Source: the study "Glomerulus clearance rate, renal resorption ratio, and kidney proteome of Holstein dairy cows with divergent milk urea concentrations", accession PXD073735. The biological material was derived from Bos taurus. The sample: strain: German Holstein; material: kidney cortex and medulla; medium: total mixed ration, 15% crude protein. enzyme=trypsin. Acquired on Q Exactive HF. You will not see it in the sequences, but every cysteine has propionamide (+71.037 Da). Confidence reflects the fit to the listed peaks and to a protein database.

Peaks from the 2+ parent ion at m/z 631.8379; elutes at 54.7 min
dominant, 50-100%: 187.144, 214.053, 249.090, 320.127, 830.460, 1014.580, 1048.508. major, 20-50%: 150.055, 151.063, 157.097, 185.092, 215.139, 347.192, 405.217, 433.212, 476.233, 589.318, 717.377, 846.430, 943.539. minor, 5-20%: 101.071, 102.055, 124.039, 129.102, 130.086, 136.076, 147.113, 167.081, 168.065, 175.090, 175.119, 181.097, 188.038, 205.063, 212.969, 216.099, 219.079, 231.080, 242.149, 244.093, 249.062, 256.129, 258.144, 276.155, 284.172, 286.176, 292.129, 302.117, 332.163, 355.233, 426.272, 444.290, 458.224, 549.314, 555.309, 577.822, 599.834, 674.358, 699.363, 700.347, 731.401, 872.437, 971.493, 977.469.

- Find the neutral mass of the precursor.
  By the relation M = (m/z − 1.00728) × 2, M is 1261.661 Da.

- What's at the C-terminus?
  Lysine (K)

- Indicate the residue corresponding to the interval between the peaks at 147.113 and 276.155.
  Observed 129.042, residue mass 129.043, matched to glutamate (E).

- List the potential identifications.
  TM[Oxidation]AILQIEAEK [firm, 99%]

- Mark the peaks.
  147.11 [y1] | 276.16 [y2] | 347.19 [y3] | 476.23 [y4] | 589.32 [y5] | 717.38 [y6] | 830.46 [y7] | 943.54 [y8] | 1014.58 [y9] | 249.09 [b2] | 320.13 [b3] | 433.21 [b4] | 674.36 [b6] | 129.10 [y1-H2O] | 130.09 [y1-NH3] | 258.14 [y2-H2O] | 458.22 [y4-H2O] | 699.36 [y6-H2O] | 700.35 [y6-NH3] | 185.09 [b2-CH4SO] | 231.08 [b2-H2O] | 256.13 [b3-CH4SO] | 302.12 [b3-H2O] | 292.13 [a3] | 405.22 [a4] | 599.83 [precursor-CH4SO^2] | 219.08 [int. M[Oxidation]A] | 242.15 [int. LQ] | 332.16 [int. M[Oxidation]AI] | 355.23 [int. ILQ] | 426.27 [int. AILQ] | 101.07 [Q immonium] | 102.06 [E immonium]

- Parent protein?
  NADH dehydrogenase [ubiquinone] 1 beta subcomplex subunit 5, mitochondrial (NDUFB5, Q02380), residues 136 to 146.